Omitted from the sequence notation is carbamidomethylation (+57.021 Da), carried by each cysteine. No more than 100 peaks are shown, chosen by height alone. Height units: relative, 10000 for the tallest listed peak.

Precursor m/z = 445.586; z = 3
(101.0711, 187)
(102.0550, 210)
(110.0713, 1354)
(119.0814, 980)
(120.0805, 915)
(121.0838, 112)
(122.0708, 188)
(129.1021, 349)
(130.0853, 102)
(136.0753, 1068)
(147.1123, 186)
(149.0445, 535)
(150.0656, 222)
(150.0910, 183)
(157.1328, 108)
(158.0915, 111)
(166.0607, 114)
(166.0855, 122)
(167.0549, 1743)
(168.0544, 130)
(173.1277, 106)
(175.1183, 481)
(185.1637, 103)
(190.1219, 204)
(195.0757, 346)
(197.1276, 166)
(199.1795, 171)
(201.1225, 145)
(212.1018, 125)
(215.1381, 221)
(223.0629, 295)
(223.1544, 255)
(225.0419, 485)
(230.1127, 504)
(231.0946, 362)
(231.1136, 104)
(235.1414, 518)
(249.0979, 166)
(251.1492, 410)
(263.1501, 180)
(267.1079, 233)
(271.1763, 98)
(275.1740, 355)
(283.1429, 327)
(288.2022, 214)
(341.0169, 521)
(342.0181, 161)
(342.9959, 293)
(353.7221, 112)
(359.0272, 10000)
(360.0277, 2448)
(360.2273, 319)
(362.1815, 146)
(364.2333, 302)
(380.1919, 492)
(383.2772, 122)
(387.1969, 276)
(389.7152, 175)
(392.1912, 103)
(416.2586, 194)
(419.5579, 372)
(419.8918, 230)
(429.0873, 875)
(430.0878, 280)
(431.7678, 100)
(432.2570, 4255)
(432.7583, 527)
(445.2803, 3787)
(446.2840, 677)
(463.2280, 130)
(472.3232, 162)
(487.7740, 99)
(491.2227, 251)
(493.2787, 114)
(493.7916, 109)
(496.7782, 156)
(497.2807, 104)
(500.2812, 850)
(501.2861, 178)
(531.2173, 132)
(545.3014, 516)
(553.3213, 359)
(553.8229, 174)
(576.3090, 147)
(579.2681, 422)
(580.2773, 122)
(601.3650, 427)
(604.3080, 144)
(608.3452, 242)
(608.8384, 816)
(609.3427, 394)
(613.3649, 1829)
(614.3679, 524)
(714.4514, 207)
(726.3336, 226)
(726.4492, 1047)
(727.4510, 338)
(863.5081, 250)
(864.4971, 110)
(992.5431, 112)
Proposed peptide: TQLEHILLRPD
Confidence: 0.99
Lower-ranked matches: n/a
Modifications: none
Elemental formula: C59H99N17O18
Monoisotopic mass: 1333.7354 Da
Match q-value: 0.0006
Measured neutral mass: 1333.736 Da
Residues the ladder does not order: T1-Q2, P10-D11
Fragment ions:
y2	231.0946
y3	387.1969
y4	500.2812
y5	613.3649
y6	726.4492
y7	863.5081
y7++	432.2570
y8	992.5431
y8++	496.7782
y9++	553.3213
b2	230.1127
y8-H2O++	487.7740
y10-H2O++	608.3452
y10-NH3++	608.8384
b2-H2O	212.1018
LEH-H2O internal	362.1815
HIL internal	364.2333
LEH internal	380.1919
LLR internal	383.2772
LEHI internal	493.2787
imm Q	101.0711
imm E	102.0550
imm H	110.0713
b2 M+1	231.1136
y7++ M+1	432.7583
y8++ M+1	497.2807
y4 M+1	501.2861
y9++ M+1	553.8229
y10-NH3++ M+1	609.3427
y5 M+1	614.3679
y6 M+1	727.4510

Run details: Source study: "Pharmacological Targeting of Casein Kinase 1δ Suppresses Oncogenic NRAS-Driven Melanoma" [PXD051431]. Organism(s): Homo sapiens. Recorded for this sample: material: cells; treatment: bait: FLAG-S-USP46; extract: tandem affinity purification (anti-FLAG then S-protein). Proteins were digested with trypsin. Spectra were recorded on Q Exactive using HCD fragmentation.